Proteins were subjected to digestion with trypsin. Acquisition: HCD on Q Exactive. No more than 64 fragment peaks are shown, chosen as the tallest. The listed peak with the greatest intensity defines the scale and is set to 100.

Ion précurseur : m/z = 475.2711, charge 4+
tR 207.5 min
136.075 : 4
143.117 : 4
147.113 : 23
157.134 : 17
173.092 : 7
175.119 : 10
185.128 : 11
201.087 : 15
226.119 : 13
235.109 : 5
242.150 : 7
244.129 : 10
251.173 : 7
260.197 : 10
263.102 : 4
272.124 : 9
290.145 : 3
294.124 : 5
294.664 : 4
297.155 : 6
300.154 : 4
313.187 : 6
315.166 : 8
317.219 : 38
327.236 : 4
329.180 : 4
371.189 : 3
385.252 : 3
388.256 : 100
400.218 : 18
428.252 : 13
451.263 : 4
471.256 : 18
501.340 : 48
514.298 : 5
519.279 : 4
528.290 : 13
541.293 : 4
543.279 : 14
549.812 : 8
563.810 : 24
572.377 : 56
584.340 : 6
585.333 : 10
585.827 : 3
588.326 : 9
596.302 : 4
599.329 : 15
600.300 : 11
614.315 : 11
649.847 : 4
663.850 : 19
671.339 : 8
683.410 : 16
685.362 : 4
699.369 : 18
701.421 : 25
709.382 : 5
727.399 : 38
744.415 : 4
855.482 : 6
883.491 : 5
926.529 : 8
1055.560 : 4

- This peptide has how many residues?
  19 residues.

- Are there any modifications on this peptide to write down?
  Negative.

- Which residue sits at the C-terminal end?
  Lysine [K].

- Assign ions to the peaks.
  147.113 (y_1 +K); 260.197 (y_2 +L); 317.219 (y_3 +G); 388.256 (y_4 +A); 501.340 (y_5 +I); 251.173 (y_5(2+)); 572.377 (y_6 +A); 701.421 (y_7 +E); 244.129 (b_2 +DK); 315.166 (b_3 +A); 428.252 (b_4 +L); 543.279 (b_5 +D); 614.315 (b_6 +A); 727.399 (b_7 +I); 926.529 (b_9 +KA); 528.290 (b_10(2+) +E); 563.810 (b_11(2+) +A); 599.329 (b_12(2+) +A); 663.850 (b_13(2+) +E); 699.369 (b_14(2+) +A); 683.410 (y_7-18); 226.119 (b_2-18); 297.155 (b_3-18); 596.302 (b_6-18); 709.382 (b_7-18); 157.134 (internal AL-28); 173.092 (internal AE-28); 185.128 (internal AL); 201.087 (internal AE); 242.150 (internal IAG); 272.124 (internal AEA); 300.154 (internal ALD); 313.187 (internal AIAG); 329.180 (internal KAE); 400.218 (internal KAEA)

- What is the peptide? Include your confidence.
  * DKALDAIKAEAAEAIAGLK (near certain, 99%)

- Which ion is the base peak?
  Ion: y_4. m/z: 388.256. Corresponds to the last 4 residues (AGLK), charge 1+.

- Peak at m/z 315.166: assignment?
  Ion b_3 is the peak at m/z 315.166: the first 3 residues (DKA), charge 1+.